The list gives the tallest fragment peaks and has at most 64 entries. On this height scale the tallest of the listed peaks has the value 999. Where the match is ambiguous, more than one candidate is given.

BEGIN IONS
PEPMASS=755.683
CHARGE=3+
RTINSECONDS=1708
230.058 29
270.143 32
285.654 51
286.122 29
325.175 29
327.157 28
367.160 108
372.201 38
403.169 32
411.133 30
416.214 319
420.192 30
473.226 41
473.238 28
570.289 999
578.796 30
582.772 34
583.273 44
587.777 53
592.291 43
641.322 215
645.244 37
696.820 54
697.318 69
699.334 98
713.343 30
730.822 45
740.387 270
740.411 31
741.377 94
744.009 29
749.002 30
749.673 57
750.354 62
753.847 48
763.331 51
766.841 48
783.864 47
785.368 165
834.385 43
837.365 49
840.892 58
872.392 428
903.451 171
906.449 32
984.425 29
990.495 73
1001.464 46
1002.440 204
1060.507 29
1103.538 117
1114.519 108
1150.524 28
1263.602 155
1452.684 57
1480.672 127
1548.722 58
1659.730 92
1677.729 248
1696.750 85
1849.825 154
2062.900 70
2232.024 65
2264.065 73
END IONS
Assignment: KDTAPQVYSC[+57.0215]LESSQ[+0.9840]PGPDGK
Confidence in the match: high, 98%
PTMs: carbamidomethylation on C10 and deamidation on Q15; Elemental formula: C95H149N25O37S; Calculated monoisotopic mass: 2264.0267 Da; Intensity explained: 57%; Protein match: Uncharacterized protein (CCNA_00398, A0A0H3C6R0); Residues: 96-116; Order taken from the database: K1-A4, P5-Q6, P18-K21
Interpreted peaks: 270.143 -> internal-TAP, 367.160 -> internal-PGPD, 411.133 -> internal-YSC[+57.0215], 416.214 -> b(4), 473.238 -> y(5), 570.289 -> y(6), 641.322 -> b(6), 696.820 -> b(12)++, 697.318 -> b(12)++ 13C, 699.334 -> y(7), 740.387 -> b(7), 749.673 -> precursor-H2O+++, 763.331 -> y(14)++, 783.864 -> b(14)++, 903.451 -> b(8), 984.425 -> y(10)-H2O, 990.495 -> b(9), 1002.440 -> y(10), 1150.524 -> b(10), 1263.602 -> b(11), 1548.722 -> b(14)-H2O, 1677.729 -> b(15)-H2O, 1849.825 -> b(17)

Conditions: The biological source of the sample is Caulobacter vibrioides NA1000. Digestion protease: trypsin. Recorded on timsTOF Pro.